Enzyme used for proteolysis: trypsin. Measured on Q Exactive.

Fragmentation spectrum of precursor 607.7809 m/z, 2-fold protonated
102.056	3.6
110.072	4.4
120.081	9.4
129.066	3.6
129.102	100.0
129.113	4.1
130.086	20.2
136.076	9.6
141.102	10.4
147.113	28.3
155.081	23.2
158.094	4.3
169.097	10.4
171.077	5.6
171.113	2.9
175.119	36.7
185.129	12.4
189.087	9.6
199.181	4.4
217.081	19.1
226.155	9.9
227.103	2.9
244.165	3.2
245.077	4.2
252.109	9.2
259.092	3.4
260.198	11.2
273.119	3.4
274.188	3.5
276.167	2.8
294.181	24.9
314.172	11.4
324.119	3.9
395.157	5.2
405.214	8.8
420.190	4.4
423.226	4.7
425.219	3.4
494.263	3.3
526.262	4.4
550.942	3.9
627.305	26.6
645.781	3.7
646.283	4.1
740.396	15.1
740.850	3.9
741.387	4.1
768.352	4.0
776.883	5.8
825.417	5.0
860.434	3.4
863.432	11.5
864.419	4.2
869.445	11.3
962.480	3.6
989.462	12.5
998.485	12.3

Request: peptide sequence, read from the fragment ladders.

Precursor record: m/z 607.7809 | charge 2+ | neutral mass 1213.547 Da.

y ladder (C-terminus first), start = water + proton (19.018):
y1 175.119: +156.101 = R
y3 425.219: +250.100 = a mass that would fit S + Y
y4 526.262: +101.043 = T
y5 627.305: +101.043 = T
y6 740.396: +113.091 = L/I
y7 869.445: +129.049 = E
y8 998.485: +129.040 = E
From the final y ion to the whole peptide (MH+): 216.07 = a mass that would fit D + T, or E + S

Combined: <gap 216.07>EELTT<gap 250.100>R. These steps give only the mass of each gap. L stands for leucine or isoleucine, which have the same mass.

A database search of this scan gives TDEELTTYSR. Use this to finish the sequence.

TD accounts for the 216.07 gap (calc. 216.075).
YS accounts for the 250.100 gap (calc. 250.095).
Whole peptide: calculated 1213.546 Da, measured 1213.547.

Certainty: secure, 99%
Peak assignments: E immonium (102.056), R immonium (129.113), Y immonium (136.076), y1-NH3 (158.094), y1 (175.119), a2 (189.087), b2 (217.081), y3 (425.219), y4 (526.262), y5 (627.305), y6 (740.396), y7 (869.445), y8 (998.485)